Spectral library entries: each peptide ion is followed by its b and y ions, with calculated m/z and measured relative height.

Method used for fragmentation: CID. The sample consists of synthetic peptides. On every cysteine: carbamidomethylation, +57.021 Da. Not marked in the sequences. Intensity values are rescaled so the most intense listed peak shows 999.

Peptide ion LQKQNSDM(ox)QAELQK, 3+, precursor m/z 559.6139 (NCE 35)
(978.456 20) = y8
(863.429 60) = y7
(814.405 40) = b7
(782.375 90) = y13²⁺
(765.865 120) = b13²⁺
(718.346 999) = y12²⁺
(716.394 100) = y6
(701.835 100) = b12²⁺
(699.378 50) = b6
(654.298 60) = y11²⁺
(645.293 80) = b11²⁺
(612.346 40) = b5
(590.269 70) = y10²⁺
(588.335 140) = y5
(545.253 50) = b9²⁺
(533.248 70) = y9²⁺
(517.298 100) = y4
(498.303 70) = b4
(489.732 70) = y8²⁺
(481.224 50) = b8²⁺
(432.218 80) = y7²⁺
(407.706 60) = b7²⁺
(388.255 60) = y3
(370.245 20) = b3
(358.701 30) = y6²⁺
(350.193 10) = b6²⁺
(275.171 20) = y2
(259.153 20) = y4²⁺
(242.150 100) = b2

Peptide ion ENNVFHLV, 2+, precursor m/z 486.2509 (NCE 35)
(854.416 30) = b7
(741.331 20) = b6
(728.409 60) = y6
(614.366 100) = y5
(604.273 10) = b5
(515.298 999) = y4
(457.204 70) = b4
(427.711 150) = b7²⁺
(368.229 160) = y3
(364.708 10) = y6²⁺
(358.136 20) = b3
(244.093 30) = b2
(231.170 30) = y2

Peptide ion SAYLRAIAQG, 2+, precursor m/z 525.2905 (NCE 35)
(891.505 80) = y8
(846.483 400) = b8
(775.446 999) = b7
(728.441 130) = y7
(662.362 60) = b6
(615.357 100) = y6
(591.325 80) = b5
(487.775 979) = b9²⁺
(481.775 20) = y9²⁺
(459.256 50) = y5
(446.256 170) = y8²⁺
(435.224 30) = b4
(423.745 70) = b8²⁺
(388.219 40) = y4
(322.140 50) = b3
(275.135 320) = y3
(204.098 110) = y2
(159.076 10) = b2

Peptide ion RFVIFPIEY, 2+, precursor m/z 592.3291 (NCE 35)
(1027.550 10) = y8
(1002.577 559) = b8
(873.535 649) = b7
(781.413 40) = y6
(760.450 30) = b6
(668.329 300) = y5
(663.398 999) = b5
(521.261 799) = y4
(516.329 380) = b4
(501.792 779) = b8²⁺
(437.271 140) = b7²⁺
(424.208 40) = y3
(403.245 50) = b3
(380.729 130) = b6²⁺
(311.124 130) = y2
(182.081 120) = y1

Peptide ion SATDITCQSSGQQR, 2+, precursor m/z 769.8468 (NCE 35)
(1364.575 50) = b13
(1279.570 60) = y11
(1236.516 240) = b12
(1164.543 130) = y10
(1108.458 30) = b11
(1051.458 999) = y9
(1051.436 100) = b10
(964.404 160) = b9
(950.411 679) = y8
(877.372 180) = b8
(790.380 340) = y7
(749.313 80) = b7
(726.331 130) = y13²⁺
(690.812 300) = y12²⁺
(662.322 539) = y6
(640.288 140) = y11²⁺
(589.283 110) = b6
(575.290 240) = y5
(488.258 749) = y4
(431.236 70) = y3
(395.694 70) = y7²⁺
(375.151 110) = b4
(303.178 80) = y2

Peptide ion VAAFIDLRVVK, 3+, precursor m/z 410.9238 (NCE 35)
(617.329 30) = b6
(566.348 190) = y10²⁺
(530.829 999) = y9²⁺
(495.311 90) = y8²⁺
(421.777 30) = y7²⁺
(307.721 220) = y5²⁺
(171.113 60) = b2

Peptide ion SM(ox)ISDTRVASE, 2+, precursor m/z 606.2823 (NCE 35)
(1064.504 70) = b10
(977.472 999) = b9
(906.435 210) = b8
(864.406 470) = y8
(807.367 130) = b7
(777.374 160) = y7
(662.347 160) = y6
(651.265 30) = b6
(562.766 50) = y10²⁺
(561.299 90) = y5
(550.218 100) = b5
(532.756 360) = b10²⁺
(489.240 150) = b9²⁺
(453.721 40) = b8²⁺
(435.191 100) = b4
(432.707 30) = y8²⁺
(405.198 60) = y4
(404.187 20) = b7²⁺
(348.159 120) = b3
(306.130 50) = y3
(235.092 410) = y2

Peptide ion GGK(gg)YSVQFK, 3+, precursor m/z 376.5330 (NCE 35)
(771.404 60) = y6
(706.352 30) = b6
(608.340 480) = y5
(607.283 100) = b5
(535.785 70) = y8²⁺
(521.308 719) = y4
(520.251 170) = b4
(507.274 989) = y7²⁺
(491.243 50) = b8²⁺
(422.240 819) = y3
(417.709 100) = b7²⁺
(386.205 210) = y6²⁺
(357.188 999) = b3
(353.680 320) = b6²⁺
(304.145 659) = b5²⁺
(294.181 210) = y2
(261.158 230) = y4²⁺
(260.629 100) = b4²⁺
(211.624 60) = y3²⁺
(179.098 60) = b3²⁺
(147.113 60) = y1
(115.050 90) = b2

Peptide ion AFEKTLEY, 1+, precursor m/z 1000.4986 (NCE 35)
(819.425 999) = b7
(782.393 90) = y6
(690.382 400) = b6
(653.350 120) = y5
(577.298 200) = b5
(525.255 10) = y4
(476.250 110) = b4
(348.155 50) = b3

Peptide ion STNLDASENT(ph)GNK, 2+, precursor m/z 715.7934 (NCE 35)
(1284.474 60) = b12
(1242.500 60) = y11
(1128.457 160) = y10
(1113.410 20) = b10
(1015.373 999) = y9
(932.396 50) = b9
(900.346 589) = y8
(829.309 849) = y7
(818.353 50) = b8
(742.277 80) = y6
(689.310 200) = b7
(672.277 100) = y12²⁺
(621.754 420) = y11²⁺
(613.234 230) = y5
(602.278 330) = b6
(564.732 20) = y10²⁺
(531.241 270) = b5
(499.191 50) = y4
(416.214 260) = b4
(415.158 20) = y7²⁺
(371.642 20) = y6²⁺
(318.177 60) = y3
(303.130 140) = b3
(261.156 10) = y2

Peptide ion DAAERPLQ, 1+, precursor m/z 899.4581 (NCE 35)
(784.431 999) = y7
(753.389 160) = b7
(713.394 40) = y6
(642.357 20) = y5
(543.252 140) = b5
(513.314 90) = y4
(357.213 40) = y3

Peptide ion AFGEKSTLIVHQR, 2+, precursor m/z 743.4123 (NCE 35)
(1311.706 60) = b12
(1267.712 50) = y11
(1210.690 30) = y10
(1183.647 140) = b11
(1081.648 190) = y9
(1046.588 210) = b10
(953.553 999) = y8
(947.520 200) = b9
(866.521 380) = y7
(834.436 120) = b8
(765.473 230) = y6
(721.352 170) = b7
(707.894 120) = y12²⁺
(656.356 20) = b12²⁺
(652.389 410) = y5
(634.359 240) = y11²⁺
(620.304 130) = b6
(605.849 60) = y10²⁺
(592.327 20) = b11²⁺
(541.327 230) = y9²⁺
(539.305 559) = y4
(533.272 80) = b5
(523.798 20) = b10²⁺
(477.280 10) = y8²⁺
(474.263 10) = b9²⁺
(440.236 390) = y3
(433.764 10) = y7²⁺
(405.177 160) = b4
(361.179 30) = b7²⁺
(303.178 220) = y2
(276.134 50) = b3
(219.113 20) = b2

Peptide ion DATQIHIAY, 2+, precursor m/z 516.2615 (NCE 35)
(850.442 999) = b8
(845.452 220) = y7
(779.405 130) = b7
(744.404 170) = y6
(666.321 120) = b6
(616.345 280) = y5
(529.262 120) = b5
(503.261 250) = y4
(458.748 20) = y8²⁺
(425.725 310) = b8²⁺
(423.229 380) = y7²⁺
(390.206 20) = b7²⁺
(366.202 60) = y3
(288.119 70) = b3
(253.118 110) = y2
(187.071 60) = b2
(182.081 320) = y1

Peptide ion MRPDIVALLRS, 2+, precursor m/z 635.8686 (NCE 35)
(1009.586 74) = b9
(983.588 777) = y9
(896.502 185) = b8
(886.536 55) = y8
(783.418 148) = b7
(771.509 721) = y7
(712.381 92) = b6
(658.425 130) = y6
(613.313 222) = b5
(583.347 999) = b10²⁺
(570.348 37) = y10²⁺
(559.356 148) = y5
(505.297 37) = b9²⁺
(500.229 721) = b4
(492.298 74) = y9²⁺
(488.319 74) = y4
(448.755 55) = b8²⁺
(392.213 37) = b7²⁺
(375.235 37) = y3
(329.716 19) = y6²⁺
(288.149 259) = b2